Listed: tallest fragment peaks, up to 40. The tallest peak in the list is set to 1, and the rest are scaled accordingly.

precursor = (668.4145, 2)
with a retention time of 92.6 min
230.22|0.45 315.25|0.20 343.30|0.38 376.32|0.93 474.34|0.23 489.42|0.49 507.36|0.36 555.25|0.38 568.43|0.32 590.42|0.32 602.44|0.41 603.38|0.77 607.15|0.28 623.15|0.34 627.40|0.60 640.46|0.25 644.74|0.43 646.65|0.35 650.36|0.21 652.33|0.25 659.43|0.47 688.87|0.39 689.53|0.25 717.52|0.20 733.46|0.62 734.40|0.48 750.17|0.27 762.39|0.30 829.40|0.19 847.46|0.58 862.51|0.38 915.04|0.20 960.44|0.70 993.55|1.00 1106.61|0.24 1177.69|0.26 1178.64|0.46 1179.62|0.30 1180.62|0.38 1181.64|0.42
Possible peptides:
* (tmt)-IMEMLLK(tmt) - near certain
PTMs: a TMT 6/10/11-plex tag on the N-terminus and a TMT 6/10/11-plex tag on K7
Chemical formula: C55[13C]8H112N10[15N]2O14S2
Theoretical neutral mass: 1334.8071 Da
Explained intensity: 46%
Bond coverage: 6 of 6
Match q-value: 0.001
Source protein: PRELI domain-containing protein 2 (Prelid2, Q0VBB0)
Species: Mus musculus
Measured neutral mass: 1334.814 Da
Identified fragments: 993.55 is y6; 376.32 is y1; 603.38 is b3; 960.44 is b6; 733.46 is y4; 847.46 is b5; 489.42 is y2; 659.43 is precursor-H2O++; 602.44 is y3; 343.30 is b1; 862.51 is y5; 474.34 is b2; 315.25 is a1; 829.40 is b5-H2O

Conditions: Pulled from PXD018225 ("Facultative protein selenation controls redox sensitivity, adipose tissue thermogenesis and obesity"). The biological source of the sample is Mus musculus. The proteins had been digested by trypsin. Fragmentation by CID; spectra measured on LTQ Orbitrap Velos. Fragment masses are of low resolution, good to about 0.5 m/z.